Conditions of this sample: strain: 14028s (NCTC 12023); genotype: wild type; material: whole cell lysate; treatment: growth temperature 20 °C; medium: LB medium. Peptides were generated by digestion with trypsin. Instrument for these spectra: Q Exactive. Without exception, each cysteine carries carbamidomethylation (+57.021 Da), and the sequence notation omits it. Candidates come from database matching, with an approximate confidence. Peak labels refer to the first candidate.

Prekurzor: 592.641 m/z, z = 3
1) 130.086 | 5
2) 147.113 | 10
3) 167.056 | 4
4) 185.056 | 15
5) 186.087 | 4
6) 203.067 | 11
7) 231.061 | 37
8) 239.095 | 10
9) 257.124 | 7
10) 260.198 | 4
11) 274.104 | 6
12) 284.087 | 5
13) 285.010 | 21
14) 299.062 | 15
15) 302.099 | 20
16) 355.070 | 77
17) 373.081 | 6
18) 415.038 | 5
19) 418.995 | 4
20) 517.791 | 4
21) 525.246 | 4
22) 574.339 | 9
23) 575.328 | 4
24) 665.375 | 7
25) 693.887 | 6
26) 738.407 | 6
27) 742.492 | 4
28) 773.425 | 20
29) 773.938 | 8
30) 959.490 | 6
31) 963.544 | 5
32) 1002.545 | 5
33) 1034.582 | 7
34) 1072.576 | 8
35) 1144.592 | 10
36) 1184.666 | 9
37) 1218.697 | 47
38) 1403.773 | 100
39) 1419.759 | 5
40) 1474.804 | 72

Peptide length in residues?
The peptide is 17 residues long.

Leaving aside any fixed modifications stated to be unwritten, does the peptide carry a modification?
Negative.

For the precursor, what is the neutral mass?
By the relation M = (m/z − 1.00728) × 3, M is 1774.901 Da.

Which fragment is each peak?
1403.773  y13
1474.804  y14
1218.697  y11
231.061  b2
773.425  y15++
302.099  b3
203.067  a2
147.113  y1
574.339  y10++
1034.582  y9
665.375  y12-NH3++
257.124  internal-AGQ
274.104  a3
693.887  y13-NH3++
963.544  y8
130.086  y1-NH3
284.087  b3-H2O
260.198  y2
186.087  internal-GQ
517.791  y9++

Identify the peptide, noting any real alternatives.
{"DDAAGQAIANRFTANIK": 0.99}

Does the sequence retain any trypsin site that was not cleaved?
Cleavage was missed after R11, for a total of 1.

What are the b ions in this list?
b2 and b3.